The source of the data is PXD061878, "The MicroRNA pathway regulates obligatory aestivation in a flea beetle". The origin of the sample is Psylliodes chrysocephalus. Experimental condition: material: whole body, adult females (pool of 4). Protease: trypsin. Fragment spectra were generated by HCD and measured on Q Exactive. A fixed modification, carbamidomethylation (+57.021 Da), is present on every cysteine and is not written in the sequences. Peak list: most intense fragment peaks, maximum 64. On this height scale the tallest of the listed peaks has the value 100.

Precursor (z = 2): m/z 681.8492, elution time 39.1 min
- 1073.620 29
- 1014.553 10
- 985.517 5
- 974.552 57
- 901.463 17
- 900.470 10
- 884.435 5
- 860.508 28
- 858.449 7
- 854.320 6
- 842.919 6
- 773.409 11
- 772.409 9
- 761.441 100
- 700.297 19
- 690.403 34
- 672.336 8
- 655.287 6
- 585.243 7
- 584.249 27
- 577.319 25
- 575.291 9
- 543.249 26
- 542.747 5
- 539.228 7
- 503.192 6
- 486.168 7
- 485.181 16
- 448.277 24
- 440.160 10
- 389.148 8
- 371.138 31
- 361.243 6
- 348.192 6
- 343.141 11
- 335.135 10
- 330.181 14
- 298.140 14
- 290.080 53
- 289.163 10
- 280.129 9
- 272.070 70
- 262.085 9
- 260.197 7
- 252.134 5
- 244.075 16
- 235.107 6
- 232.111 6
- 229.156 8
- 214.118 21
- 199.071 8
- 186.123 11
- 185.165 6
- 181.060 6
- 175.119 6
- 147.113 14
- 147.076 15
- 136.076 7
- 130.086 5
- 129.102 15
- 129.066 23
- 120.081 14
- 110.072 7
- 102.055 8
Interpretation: ECVNVALESTLK (very strong)
Precursor error: -1.6 ppm
Matched intensity: 62%
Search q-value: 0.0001
Residues the ladder does not order: E1-C2
Annotation: a1 at 102.055, y1-H2O at 129.102, y1-NH3 at 130.086, y1 at 147.113, VN-CO internal at 186.123, VN internal at 214.118, y2 at 260.197, a2 at 262.085, b2-H2O at 272.070, b2 at 290.080, y3 at 361.243, b3-H2O at 371.138, b3 at 389.148, y4 at 448.277, b4-H2O at 485.181, b4-NH3 at 486.168, b4 at 503.192, y5 at 577.319, b5-H2O at 584.249, b6-H2O at 655.287, y6 at 690.403, y7 at 761.441, y8 at 860.508, y9 at 974.552, y10 at 1073.620
Probably mixed in: FSIIQNAQAVGGR, charge 2, m/z 680.87; its peaks: y1 at 175.119, b2 at 235.107, y3 at 289.163, b3 at 348.192, y8 at 772.409, y9 at 900.470